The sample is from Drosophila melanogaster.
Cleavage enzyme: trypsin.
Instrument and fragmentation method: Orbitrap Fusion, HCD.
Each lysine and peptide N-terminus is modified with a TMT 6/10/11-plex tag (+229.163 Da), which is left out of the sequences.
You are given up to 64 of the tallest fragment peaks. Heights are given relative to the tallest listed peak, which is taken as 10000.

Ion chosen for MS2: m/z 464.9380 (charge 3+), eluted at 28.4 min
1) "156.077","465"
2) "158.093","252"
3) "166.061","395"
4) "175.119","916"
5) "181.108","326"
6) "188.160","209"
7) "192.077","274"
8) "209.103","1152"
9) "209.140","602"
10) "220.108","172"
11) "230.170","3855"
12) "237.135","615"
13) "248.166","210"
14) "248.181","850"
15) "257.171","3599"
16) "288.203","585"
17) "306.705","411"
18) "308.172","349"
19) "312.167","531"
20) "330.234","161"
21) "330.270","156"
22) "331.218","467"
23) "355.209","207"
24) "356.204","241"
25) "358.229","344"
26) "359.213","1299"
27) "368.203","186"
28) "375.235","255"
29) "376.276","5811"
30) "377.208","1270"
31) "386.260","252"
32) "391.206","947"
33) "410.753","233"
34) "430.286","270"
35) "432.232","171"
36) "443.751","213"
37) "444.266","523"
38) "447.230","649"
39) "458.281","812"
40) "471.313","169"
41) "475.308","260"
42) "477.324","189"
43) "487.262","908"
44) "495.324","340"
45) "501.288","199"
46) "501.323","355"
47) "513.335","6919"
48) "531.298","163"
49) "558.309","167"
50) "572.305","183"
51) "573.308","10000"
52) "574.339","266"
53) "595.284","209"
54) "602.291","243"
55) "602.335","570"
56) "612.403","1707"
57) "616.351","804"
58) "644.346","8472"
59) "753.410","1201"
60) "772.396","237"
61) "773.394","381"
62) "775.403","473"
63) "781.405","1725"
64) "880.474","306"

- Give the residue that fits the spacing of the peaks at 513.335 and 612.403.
  A gap of 99.068 fits valine (V), residue mass 99.068.

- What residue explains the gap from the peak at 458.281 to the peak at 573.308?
  Measured gap 115.027 versus residue mass 115.027: a match to aspartate (D).

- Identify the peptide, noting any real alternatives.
  EVDAHVHK
Est. probability: 98%
Other possibilities: none close

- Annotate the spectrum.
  {"y1": 376.276, "y2": 513.335, "y2++": 257.171, "y3": 612.403, "y3++": 306.705, "y4++": 375.235, "y5++": 410.753, "b1": 359.213, "b2": 458.281, "b3": 573.308, "b4": 644.346, "b5": 781.405, "b5++": 391.206, "b6": 880.474, "y2-H2O": 495.324, "a1": 331.218, "a2": 430.286, "a4": 616.351, "a5": 753.410, "AH-CO internal": 181.108, "AH internal": 209.103, "HV-CO internal": 209.140, "HV internal": 237.135, "AHV internal": 308.172, "whole tag": 230.170}

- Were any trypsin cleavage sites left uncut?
  Missed cleavages: none.